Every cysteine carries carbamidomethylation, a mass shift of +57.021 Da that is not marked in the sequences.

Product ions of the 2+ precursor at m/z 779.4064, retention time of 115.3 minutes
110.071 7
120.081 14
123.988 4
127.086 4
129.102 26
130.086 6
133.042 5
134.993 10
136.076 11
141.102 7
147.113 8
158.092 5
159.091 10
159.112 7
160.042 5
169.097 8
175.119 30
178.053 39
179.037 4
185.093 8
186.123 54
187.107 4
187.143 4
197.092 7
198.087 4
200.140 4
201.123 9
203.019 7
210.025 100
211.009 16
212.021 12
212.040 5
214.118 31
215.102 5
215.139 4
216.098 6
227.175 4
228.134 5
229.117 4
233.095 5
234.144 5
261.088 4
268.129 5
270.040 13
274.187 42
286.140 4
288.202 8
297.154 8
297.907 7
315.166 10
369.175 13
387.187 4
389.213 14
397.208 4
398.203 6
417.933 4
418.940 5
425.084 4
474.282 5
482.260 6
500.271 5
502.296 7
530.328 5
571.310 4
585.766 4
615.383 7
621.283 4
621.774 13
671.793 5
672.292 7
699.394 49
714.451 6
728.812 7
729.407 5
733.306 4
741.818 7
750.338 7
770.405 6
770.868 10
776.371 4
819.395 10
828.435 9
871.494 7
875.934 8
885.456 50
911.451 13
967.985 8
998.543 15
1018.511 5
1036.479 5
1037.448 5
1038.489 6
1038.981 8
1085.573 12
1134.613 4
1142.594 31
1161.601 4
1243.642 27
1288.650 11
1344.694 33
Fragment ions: 175.119: y1; 288.202: y2; 474.282: y3; 699.394: y5; 828.435: y6; 885.456: y7; 998.543: y8; 1085.573: y9; 1142.594: y10; 1243.642: y11; 1344.694: y12; 214.118: b2; 315.166: b3; 158.092: y1-NH3; 197.092: b2-NH3; 297.154: b3-H2O; 398.203: b4-H2O; 186.123: a2; 770.405: parent-H2O++; 387.187: SLGE internal; 397.208: LGEP internal; 159.091: immonium W
Top candidate: NVTTGSLGEPQWLR
Conf.: 99%
Monoisotopic mass: 1556.7947 Da | Precursor mass error: +2.3 ppm | Share of listed intensity explained: 37% | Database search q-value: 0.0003 | Protein: Mitochondrial disaggregase (CLPB, Q9H078) | Organism: Homo sapiens

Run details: Organisms in this study: Homo sapiens and Mus musculus. The proteins underwent trypsin digestion. Instrument | Q Exactive.